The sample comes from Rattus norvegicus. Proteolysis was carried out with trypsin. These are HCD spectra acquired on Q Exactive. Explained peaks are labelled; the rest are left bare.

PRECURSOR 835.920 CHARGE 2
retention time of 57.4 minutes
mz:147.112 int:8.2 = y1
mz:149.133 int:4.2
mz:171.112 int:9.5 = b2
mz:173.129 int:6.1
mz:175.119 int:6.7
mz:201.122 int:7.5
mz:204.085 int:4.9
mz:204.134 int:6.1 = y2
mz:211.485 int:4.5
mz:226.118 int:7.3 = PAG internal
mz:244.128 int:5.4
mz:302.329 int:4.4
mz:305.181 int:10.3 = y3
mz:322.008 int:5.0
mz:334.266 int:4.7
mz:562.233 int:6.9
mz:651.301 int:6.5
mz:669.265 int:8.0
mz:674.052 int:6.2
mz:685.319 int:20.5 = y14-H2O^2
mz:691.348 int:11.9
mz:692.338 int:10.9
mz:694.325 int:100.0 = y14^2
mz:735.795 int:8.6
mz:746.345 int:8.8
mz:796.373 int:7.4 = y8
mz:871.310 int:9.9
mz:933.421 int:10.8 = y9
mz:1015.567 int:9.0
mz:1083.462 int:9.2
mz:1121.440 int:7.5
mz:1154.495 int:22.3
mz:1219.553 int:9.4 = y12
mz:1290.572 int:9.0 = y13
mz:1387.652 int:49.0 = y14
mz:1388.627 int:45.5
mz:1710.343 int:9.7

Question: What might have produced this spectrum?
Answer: GLIPAGTQHGMMATTGK
Match probability: 99%